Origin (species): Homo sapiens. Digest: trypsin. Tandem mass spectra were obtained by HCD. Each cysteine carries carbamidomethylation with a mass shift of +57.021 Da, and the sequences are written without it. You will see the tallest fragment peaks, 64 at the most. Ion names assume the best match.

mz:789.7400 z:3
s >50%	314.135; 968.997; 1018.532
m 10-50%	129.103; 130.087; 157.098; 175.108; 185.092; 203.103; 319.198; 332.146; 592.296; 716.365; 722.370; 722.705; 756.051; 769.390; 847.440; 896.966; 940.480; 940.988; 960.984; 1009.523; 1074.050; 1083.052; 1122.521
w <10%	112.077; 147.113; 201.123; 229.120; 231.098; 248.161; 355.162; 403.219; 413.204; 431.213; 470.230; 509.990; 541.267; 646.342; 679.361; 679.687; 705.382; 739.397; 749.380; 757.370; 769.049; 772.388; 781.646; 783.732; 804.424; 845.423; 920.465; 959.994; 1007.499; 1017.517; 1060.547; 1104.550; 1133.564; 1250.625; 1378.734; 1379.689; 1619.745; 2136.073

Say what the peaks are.
y1+ +K 147.113, y2+ +T 248.161, y3+ +A 319.198, y6+ +GTD 592.296, y7+ +L 705.382, y9+ +SQ 920.465, y10+ +S 1007.499, y11+ +D 1122.521, y12+ +K 1250.625, y13+ +K 1378.734, y14++ +V 739.397, y16++ +SE 847.440, y17++ +V 896.966, y18++ +S 940.480, y19++ +G 968.997, y20++ +V 1018.532, y20+++ 679.361, y21++ +E 1083.052, y21+++ 722.370, y22++ +T 1133.564, y22+++ 756.051, b2+ +TT 203.103, b3+ +E 332.146, b4+ +V 431.213, y1-H2O+ 129.103, y1-NH3+ 130.087, y19-H2O++ 959.994, y20-H2O++ 1009.523, y21-H2O++ 1074.050, b2-H2O+ 185.092, b3-H2O+ 314.135, b4-H2O+ 413.204, b5-H2O+ 470.230, a2+ 175.108, a4+ 403.219, p-H2O+++ 783.732, internal VG 157.098, internal EV-CO 201.123, internal EV 229.120, internal TE 231.098, y21+++ isotope 722.705, y18++ isotope 940.988

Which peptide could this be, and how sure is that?
TTEVGSVSEVKKDSSQLGTDATK
Estimated probability: 99%